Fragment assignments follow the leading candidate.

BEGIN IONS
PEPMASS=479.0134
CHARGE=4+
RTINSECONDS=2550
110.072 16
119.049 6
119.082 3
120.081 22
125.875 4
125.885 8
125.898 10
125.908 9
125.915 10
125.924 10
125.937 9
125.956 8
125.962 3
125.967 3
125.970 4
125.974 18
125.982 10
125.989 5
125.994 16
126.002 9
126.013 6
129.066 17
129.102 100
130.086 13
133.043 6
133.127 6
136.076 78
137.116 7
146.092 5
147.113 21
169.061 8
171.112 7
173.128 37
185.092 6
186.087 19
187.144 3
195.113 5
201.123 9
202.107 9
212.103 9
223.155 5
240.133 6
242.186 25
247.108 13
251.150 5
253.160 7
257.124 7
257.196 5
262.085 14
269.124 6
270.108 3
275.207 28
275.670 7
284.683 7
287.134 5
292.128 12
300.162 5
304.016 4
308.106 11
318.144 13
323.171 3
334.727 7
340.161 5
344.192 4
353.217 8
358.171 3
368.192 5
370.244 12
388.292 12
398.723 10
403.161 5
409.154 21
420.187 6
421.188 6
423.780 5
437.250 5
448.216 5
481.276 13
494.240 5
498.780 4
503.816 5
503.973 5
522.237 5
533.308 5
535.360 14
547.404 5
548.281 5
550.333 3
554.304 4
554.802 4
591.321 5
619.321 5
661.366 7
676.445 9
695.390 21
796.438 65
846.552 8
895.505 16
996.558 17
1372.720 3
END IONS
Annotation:
129.102 y1-H2O
136.076 imm Y
796.438 y6
275.207 y2
242.186 b2
120.081 imm F
409.154 int(TC[+57.0215]F)
147.113 y1
695.390 y5
996.558 y8
895.505 y7
535.360 y4
130.086 y1-NH3
370.244 b3
388.292 y3
398.723 y6²⁺
353.217 b3-NH3
257.124 int(QAG)
661.366 b5
269.124 int(GQT-H2O)
421.188 int(C[+57.0215]FL)
420.187 int(QYQ)
133.043 imm C(cam)
591.321 y10²⁺
257.196 y2-H2O
522.237 int(TC[+57.0215]FL)
287.134 int(GQT)
533.308 b4
548.281 int(KQYQ)
498.780 y8²⁺
358.171 int(AGQT)
Leading candidate: IKQYQAGQTVTC[+57.0215]FLKK (prob. 99%)
Elemental formula: C86H141N23O24S; Matched intensity: 51%; Bond coverage: 13 of 15; Precursor neutral mass: 1912.024 Da; Order taken from the database: I1-K2, G7-Q8

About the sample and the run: Species sampled: Homo sapiens. Conditions of this sample: strain: DG75; material: Burkitt lymphoma cells; extract: phosphotyrosine enrichment; method: Q Exactive LC-MS/MS. Enzymatic digestion was performed using trypsin. Peptides were fragmented with HCD.